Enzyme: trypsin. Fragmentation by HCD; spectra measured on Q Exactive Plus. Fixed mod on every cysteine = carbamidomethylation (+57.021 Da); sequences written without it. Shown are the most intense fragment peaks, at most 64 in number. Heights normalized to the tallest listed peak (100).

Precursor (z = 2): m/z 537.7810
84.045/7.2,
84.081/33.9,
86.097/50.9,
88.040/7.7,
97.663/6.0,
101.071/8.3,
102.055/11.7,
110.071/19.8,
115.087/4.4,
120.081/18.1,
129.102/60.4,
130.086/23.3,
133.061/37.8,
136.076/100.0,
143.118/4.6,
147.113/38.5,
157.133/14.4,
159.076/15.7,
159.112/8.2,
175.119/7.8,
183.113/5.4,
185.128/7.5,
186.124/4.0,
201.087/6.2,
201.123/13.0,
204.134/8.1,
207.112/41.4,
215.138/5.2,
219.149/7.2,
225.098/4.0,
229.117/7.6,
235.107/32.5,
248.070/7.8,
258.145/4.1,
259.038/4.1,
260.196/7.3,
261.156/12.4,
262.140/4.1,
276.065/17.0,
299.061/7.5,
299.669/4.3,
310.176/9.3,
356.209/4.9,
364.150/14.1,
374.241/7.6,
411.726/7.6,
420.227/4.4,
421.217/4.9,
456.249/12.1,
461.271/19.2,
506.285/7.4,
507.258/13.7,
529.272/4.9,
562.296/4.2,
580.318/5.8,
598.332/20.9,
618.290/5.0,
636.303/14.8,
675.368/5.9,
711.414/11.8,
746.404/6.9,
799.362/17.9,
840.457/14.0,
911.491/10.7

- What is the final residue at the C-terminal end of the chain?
  Lysine (K)

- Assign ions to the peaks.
  147.113  y_1
204.134  y_2
261.156  y_3
374.241  y_4
461.271  y_5
598.332  y_6
299.669  y_6++
711.414  y_7
356.209  y_7++
840.457  y_8
911.491  y_9
456.249  y_9++
235.107  b_2
364.150  b_3
129.102  y_1-H2O
130.086  y_1-NH3
186.124  y_2-H2O
580.318  y_6-H2O
411.726  y_8-H2O++
207.112  a_2
529.272  prec-NH3++
183.113  SI-H2O internal
201.087  AE internal
201.123  SI internal
225.098  HS internal
258.145  SIG internal
84.045  E-H2O immonium
84.081  K-NH3 immonium
86.097  L/I immonium
102.055  E immonium
110.071  H immonium
136.076  Y immonium

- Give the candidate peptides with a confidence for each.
  1) YAEIHSIGGK: 99%

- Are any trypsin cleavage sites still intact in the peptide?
  It has none.

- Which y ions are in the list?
  y1, y2, y3, y4, y5, y6, y7, y8 and y9.

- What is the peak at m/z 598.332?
  The ion y_6 accounts for m/z 598.332: the last 6 residues (HSIGGK), charge 1+.

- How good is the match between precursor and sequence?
  The calculated m/z comes out at 537.7826, for an error of -2.9 ppm.